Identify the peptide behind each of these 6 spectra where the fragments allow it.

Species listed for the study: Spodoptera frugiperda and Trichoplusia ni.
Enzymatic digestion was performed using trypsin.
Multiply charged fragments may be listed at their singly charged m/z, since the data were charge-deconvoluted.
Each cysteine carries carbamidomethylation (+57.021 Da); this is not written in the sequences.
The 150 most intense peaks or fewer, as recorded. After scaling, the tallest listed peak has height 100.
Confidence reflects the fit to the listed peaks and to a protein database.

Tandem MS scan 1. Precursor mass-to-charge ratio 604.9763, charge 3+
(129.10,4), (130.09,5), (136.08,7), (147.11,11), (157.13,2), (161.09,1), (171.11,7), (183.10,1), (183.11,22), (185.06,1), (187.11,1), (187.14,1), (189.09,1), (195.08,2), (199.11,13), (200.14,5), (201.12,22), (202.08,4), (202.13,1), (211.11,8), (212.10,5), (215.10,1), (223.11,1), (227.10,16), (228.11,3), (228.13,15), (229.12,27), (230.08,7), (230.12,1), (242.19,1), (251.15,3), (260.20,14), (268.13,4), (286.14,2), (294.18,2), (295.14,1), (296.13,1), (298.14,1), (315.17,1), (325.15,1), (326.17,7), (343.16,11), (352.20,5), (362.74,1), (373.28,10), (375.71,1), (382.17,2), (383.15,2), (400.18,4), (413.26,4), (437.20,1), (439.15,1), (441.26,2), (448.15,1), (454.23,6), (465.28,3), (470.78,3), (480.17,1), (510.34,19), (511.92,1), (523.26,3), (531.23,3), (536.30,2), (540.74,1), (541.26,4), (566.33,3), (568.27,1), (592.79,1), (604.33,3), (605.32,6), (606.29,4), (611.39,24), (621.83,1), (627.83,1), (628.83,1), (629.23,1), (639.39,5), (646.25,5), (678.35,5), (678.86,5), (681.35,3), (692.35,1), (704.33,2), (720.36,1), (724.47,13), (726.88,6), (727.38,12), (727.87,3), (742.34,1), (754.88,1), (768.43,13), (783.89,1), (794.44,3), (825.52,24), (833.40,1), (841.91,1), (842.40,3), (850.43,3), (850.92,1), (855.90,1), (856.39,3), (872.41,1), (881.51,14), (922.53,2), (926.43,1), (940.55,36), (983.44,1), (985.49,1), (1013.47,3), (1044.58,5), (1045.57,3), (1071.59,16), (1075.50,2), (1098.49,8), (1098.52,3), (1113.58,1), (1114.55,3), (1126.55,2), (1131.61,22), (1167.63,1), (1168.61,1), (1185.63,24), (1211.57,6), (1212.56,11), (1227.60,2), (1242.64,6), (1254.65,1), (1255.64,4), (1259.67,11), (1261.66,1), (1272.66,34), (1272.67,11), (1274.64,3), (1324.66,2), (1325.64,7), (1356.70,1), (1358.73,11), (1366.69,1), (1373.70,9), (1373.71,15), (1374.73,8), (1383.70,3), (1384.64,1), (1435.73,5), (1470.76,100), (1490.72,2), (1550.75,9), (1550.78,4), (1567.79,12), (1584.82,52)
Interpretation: LDNPTSNMDTLTHLLK
Probability: 0.99
Mods: none
Error: -0.9 ppm
Matched peaks: 129.10 is y(1)-H2O, 130.09 is y(1)-NH3, 147.11 is y(1), 161.09 is internal-TS-CO, 171.11 is internal-PT-CO, 187.14 is y(3)++, 189.09 is internal-TS, 199.11 is internal-PT, 201.12 is a(2), 202.08 is internal-SN, 202.13 is a(2) 13C, 211.11 is b(2)-H2O, 212.10 is internal-NP, 229.12 is b(2), 230.08 is internal-DN, 230.12 is b(2) 13C, 242.19 is y(2)-H2O, 251.15 is internal-HL, 260.20 is y(2), 268.13 is internal-PTS-H2O, 286.14 is internal-PTS, 315.17 is a(3), 325.15 is b(3)-H2O, 343.16 is b(3), 352.20 is internal-LTH, 362.74 is y(6)++, 373.28 is y(3), 400.18 is internal-NPTS, 413.26 is y(7)++, 448.15 is internal-SNMD, 465.28 is internal-LTHL, 470.78 is y(8)++, 510.34 is y(4), 523.26 is b(5)-H2O, 531.23 is internal-PTSNM, 536.30 is y(9)++, 541.26 is b(5), 611.39 is y(5), 627.83 is y(11)-H2O++, 646.25 is internal-PTSNMD, 678.35 is y(12)-H2O++, 678.86 is y(12)-H2O++ 13C, 724.47 is y(6), 726.88 is y(13)-H2O++, 727.38 is y(13)-NH3++, 742.34 is b(7), 783.89 is y(14)-H2O++, 825.52 is y(7), 841.91 is y(15)-NH3++, 850.43 is y(15)++, 922.53 is y(8)-H2O, 940.55 is y(8), 1071.59 is y(9), 1167.63 is y(10)-H2O, 1168.61 is y(10)-NH3, 1185.63 is y(10), 1254.65 is y(11)-H2O, 1255.64 is y(11)-NH3, 1272.66 is y(11), 1356.70 is y(12)-NH3, 1373.71 is y(12), 1470.76 is y(13), 1567.79 is y(14)-NH3, 1584.82 is y(14)

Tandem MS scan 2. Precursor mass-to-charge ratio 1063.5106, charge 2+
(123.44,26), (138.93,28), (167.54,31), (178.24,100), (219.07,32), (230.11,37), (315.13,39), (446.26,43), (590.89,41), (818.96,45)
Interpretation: TQEDSIEEFSTNLSVGLEK
Probability: 0.60
Matched peaks: 230.11 is b(2), 446.26 is y(4)

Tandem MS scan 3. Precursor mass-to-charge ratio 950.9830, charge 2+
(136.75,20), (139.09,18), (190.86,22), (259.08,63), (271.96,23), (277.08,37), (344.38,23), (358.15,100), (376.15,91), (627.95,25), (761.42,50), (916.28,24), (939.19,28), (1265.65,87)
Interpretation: EM[+15.9949]VLFPLMYPELFQK
Probability: 0.90
Mods: oxidation on M2
Error: -0.0 ppm
Matched peaks: 259.08 is b(2)-H2O, 277.08 is b(2), 358.15 is b(3)-H2O, 376.15 is b(3), 761.42 is y(6), 1265.65 is y(10)

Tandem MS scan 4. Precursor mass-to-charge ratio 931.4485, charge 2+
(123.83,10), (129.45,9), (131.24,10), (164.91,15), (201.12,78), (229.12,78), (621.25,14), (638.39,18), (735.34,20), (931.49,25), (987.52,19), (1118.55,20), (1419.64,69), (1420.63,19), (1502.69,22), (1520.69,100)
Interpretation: DIITGDEMFSDTYKVK
Probability: 0.90
Mods: none
Error: +0.5 ppm
Matched peaks: 201.12 is a(2), 229.12 is b(2), 638.39 is y(5), 987.52 is y(8), 1118.55 is y(9), 1419.64 is y(12), 1502.69 is y(13)-H2O, 1520.69 is y(13)

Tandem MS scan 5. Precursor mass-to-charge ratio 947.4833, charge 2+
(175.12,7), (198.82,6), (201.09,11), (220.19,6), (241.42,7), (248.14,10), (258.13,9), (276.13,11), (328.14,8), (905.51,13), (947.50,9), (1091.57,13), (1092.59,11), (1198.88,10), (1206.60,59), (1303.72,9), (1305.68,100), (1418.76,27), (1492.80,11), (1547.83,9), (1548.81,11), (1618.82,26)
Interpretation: QFAEIVDADEVLLFER
Probability: 0.99
Mods: none
Error: +0.0 ppm
Matched peaks: 175.12 is y(1), 201.09 is internal-AE, 248.14 is a(2), 258.13 is b(2)-H2O, 276.13 is b(2), 905.51 is y(7), 1091.57 is y(9), 1206.60 is y(10), 1305.68 is y(11), 1418.76 is y(12), 1547.83 is y(13), 1618.82 is y(14)

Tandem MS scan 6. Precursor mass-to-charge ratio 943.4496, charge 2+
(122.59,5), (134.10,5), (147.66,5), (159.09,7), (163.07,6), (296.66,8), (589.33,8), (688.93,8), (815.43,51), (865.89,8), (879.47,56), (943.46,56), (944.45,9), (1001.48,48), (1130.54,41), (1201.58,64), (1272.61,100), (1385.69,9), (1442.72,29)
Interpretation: AGEWGLAAEGEPETAIER
Probability: 0.90
Mods: none
Error: -0.4 ppm
Matched peaks: 159.09 is imm. W, 589.33 is y(5), 815.43 is y(7), 1001.48 is y(9), 1130.54 is y(10), 1201.58 is y(11), 1272.61 is y(12), 1385.69 is y(13), 1442.72 is y(14)